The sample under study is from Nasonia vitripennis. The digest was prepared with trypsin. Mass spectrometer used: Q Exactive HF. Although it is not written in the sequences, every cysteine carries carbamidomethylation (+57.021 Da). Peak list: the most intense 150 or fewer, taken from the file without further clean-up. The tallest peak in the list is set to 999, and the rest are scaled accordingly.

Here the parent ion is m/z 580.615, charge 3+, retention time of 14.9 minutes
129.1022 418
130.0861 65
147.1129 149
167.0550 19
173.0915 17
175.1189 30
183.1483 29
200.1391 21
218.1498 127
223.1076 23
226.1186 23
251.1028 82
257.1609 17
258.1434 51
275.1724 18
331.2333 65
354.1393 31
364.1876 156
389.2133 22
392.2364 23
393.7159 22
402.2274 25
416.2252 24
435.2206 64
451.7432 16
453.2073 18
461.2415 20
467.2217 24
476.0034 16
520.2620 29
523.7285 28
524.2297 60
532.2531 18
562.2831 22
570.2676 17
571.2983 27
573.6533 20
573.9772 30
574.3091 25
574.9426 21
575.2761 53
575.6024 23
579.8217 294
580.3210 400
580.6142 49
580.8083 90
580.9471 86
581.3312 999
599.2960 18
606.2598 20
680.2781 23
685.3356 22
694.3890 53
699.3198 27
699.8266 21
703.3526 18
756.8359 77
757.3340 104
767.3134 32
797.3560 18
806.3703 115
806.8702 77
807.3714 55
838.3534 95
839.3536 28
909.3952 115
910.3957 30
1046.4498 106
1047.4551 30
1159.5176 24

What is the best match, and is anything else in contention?
KVDTHIHAASCMNQK (confidence 99%)

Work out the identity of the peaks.
* 129.1022 = y1-H2O
* 147.1129 = y1
* 806.3703 = y14^2+
* 909.3952 = y8
* 1046.4498 = y9
* 757.3340 = y13^2+ isotope
* 838.3534 = y7
* 580.9471 = p^3+ isotope
* 806.8702 = y14^2+ isotope
* 756.8359 = y13^2+
* 130.0861 = y1-NH3
* 807.3714 = y14^2+ 2nd isotope
* 694.3890 = b6
* 258.1434 = y2-NH3
* 580.6142 = p^3+
* 767.3134 = y6
* 354.1393 = internal DTH
* 1047.4551 = y9 isotope
* 910.3957 = y8 isotope
* 520.2620 = y4
* 523.7285 = y9^2+
* 839.3536 = y7 isotope
* 699.3198 = y12^2+
* 1159.5176 = y10
* 416.2252 = b7^2+
* 467.2217 = internal DTHI
* 680.2781 = y5
* 389.2133 = y3
* 574.9426 = p-NH3^3+
* 699.8266 = y12^2+ isotope
* 453.2073 = internal VDTH
* 797.3560 = b14^2+
* 275.1724 = y2
* 257.1609 = y2-H2O
* 451.7432 = b8^2+

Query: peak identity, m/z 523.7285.
mz=523.7285; ion=y9^2+; description=the last 9 residues (HAASCMNQK), charge 2+